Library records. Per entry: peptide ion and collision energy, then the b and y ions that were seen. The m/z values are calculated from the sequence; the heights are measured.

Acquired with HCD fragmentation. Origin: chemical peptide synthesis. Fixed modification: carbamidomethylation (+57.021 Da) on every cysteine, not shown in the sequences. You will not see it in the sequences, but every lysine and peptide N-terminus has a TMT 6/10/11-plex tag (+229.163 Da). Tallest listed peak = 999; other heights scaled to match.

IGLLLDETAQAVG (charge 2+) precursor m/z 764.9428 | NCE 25
175.108 [238] = y2
246.145 [143] = y3
343.254 [285] = b1
513.360 [143] = b3
626.444 [428] = b4
739.528 [999] = b5
854.555 [618] = b6
983.597 [999] = b7
1084.645 [523] = b8
1155.682 [714] = b9
1283.741 [476] = b10
1354.778 [143] = b11

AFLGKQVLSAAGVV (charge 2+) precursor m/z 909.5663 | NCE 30
217.155 [20] = y2
274.176 [10] = y3
301.207 [140] = b1
345.213 [10] = y4
448.276 [110] = b2
503.282 [20] = y6
561.360 [100] = b3
601.887 [270] = b7^2
618.381 [20] = b4
658.429 [410] = b8^2
701.945 [390] = b9^2
737.463 [500] = b10^2
772.982 [699] = b11^2
801.493 [999] = b12^2
851.027 [789] = b13^2
975.639 [20] = b5
1103.698 [20] = b6
1202.766 [40] = b7
1257.773 [20] = y11
1315.850 [40] = b8
1370.857 [10] = y12
1402.882 [10] = b9
1517.925 [10] = y13

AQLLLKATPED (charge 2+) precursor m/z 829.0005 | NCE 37
263.087 [40] = y2
301.207 [500] = b1
360.140 [340] = y3
429.266 [549] = b2
461.188 [80] = y4
542.350 [500] = b3
563.392 [759] = b6^2
598.910 [649] = b7^2
649.434 [999] = b8^2
655.434 [689] = b4
762.482 [210] = b10^2
768.518 [430] = b5
889.483 [150] = y6
1002.567 [100] = y7
1115.651 [50] = y8
1125.776 [70] = b6
1196.813 [50] = b7
1228.735 [30] = y9
1297.861 [30] = b8

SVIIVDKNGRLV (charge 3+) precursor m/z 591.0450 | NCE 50
118.086 [40] = y1
231.170 [170] = y2
317.202 [669] = b1
387.271 [70] = y3
416.271 [999] = b2
444.293 [90] = y4
458.301 [140] = y6^2
529.355 [859] = b3
558.336 [70] = y5
642.439 [330] = b4
692.932 [30] = b9^2
856.534 [120] = b6
915.594 [80] = y6
1030.621 [70] = y7
1129.689 [60] = y8
1242.773 [50] = y9

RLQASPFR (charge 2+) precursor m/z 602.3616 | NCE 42
175.119 [999] = y1
322.187 [40] = y2
386.271 [190] = b1
393.245 [150] = b5^2
419.240 [120] = y3
441.772 [70] = b6^2
499.355 [60] = b2
506.272 [50] = y4
515.306 [80] = b7^2
577.309 [70] = y5
627.414 [50] = b3
698.451 [50] = b4
705.368 [100] = y6
785.483 [70] = b5
818.452 [330] = y7

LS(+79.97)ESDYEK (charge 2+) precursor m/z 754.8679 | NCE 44
343.254 [649] = b1
376.276 [999] = y1
505.318 [280] = y2
668.382 [500] = y3
783.409 [80] = y4
870.441 [140] = y5

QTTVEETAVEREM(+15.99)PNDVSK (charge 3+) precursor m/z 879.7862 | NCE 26
358.229 [642] = b1
376.276 [428] = y1
444.753 [71] = y6^2
459.276 [214] = b2
463.308 [428] = y2
560.324 [214] = b3
562.376 [999] = y3
659.393 [285] = b4
677.403 [143] = y4
737.391 [143] = b11^2
788.435 [571] = b5
791.446 [71] = y5
801.912 [214] = b12^2
860.940 [71] = y13^2
875.430 [143] = b13^2
888.499 [642] = y6
917.478 [285] = b6
989.983 [71] = y15^2
1018.525 [143] = b7
1038.491 [214] = b16^2
1039.517 [143] = y16^2
1089.562 [285] = b8
1140.565 [214] = y18^2
1164.577 [71] = y8
1188.631 [214] = b9
1317.674 [143] = b10
1602.817 [143] = b12

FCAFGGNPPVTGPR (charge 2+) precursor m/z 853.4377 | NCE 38
175.119 [140] = y1
272.172 [110] = y2
329.193 [200] = y3
377.239 [599] = b1
430.241 [160] = y4
537.269 [569] = b2
608.306 [509] = b3
626.362 [140] = y6
723.415 [749] = y7
755.375 [360] = b4
812.396 [150] = b5
837.458 [80] = y8
869.418 [290] = b6
894.479 [130] = y9
951.501 [350] = y10
983.461 [999] = b7
1098.569 [340] = y11
1169.606 [220] = y12
1276.635 [40] = b10
1329.637 [380] = y13

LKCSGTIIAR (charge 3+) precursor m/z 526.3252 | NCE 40
175.119 [999] = y1
246.156 [60] = y2
343.254 [90] = b1
350.760 [60] = b2^2
359.216 [460] = y7^2
430.775 [50] = b3^2
472.324 [40] = y4
474.291 [50] = b4^2
502.802 [120] = b5^2
553.326 [639] = b6^2
609.868 [330] = b7^2
617.861 [130] = y9^2
630.393 [90] = y6
666.410 [100] = b8^2
701.928 [80] = b9^2
717.425 [80] = y7
877.456 [130] = y8
1105.644 [40] = b6
1218.728 [30] = b7